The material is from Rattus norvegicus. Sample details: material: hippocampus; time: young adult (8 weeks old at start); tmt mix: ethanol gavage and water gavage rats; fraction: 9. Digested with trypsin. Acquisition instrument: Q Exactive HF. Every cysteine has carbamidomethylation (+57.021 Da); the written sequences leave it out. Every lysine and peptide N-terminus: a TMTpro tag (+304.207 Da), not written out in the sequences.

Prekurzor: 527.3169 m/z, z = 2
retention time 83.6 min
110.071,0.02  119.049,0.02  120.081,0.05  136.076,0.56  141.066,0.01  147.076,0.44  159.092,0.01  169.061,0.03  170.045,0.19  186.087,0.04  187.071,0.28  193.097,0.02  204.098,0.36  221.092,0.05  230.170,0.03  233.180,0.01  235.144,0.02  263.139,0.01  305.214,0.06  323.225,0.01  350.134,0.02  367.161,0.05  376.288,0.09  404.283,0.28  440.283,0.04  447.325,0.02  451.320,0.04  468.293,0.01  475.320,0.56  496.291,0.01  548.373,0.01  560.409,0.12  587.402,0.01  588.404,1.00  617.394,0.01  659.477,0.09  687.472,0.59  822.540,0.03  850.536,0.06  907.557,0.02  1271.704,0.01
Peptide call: VALVYGQ
Reliability: very high
Runners-up: none close
Mods: only the fixed ones
Formula: C43[13C]7H81N9[15N]2O13
Monoisotopic mass: 1052.6191 Da
Share of listed intensity explained: 90%
Cleavages seen: 6 of 6
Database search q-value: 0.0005
Order taken from the database: none
Peak identities: Y immonium 136.076, y1+ 147.076, y2-H2O+ 186.087, y2-NH3+ 187.071, int. YG-CO 193.097, y2+ 204.098, int. YG 221.092, int. VY-CO 235.144, int. VY 263.139, whole tag 305.214, y3-NH3+ 350.134, y3+ 367.161, a1+ 376.288, b1+ 404.283, a2+ 447.325, b2+ 475.320, a3+ 560.409, b3+ 588.404, a4+ 659.477, b4+ 687.472, a5+ 822.540, b5+ 850.536, b6+ 907.557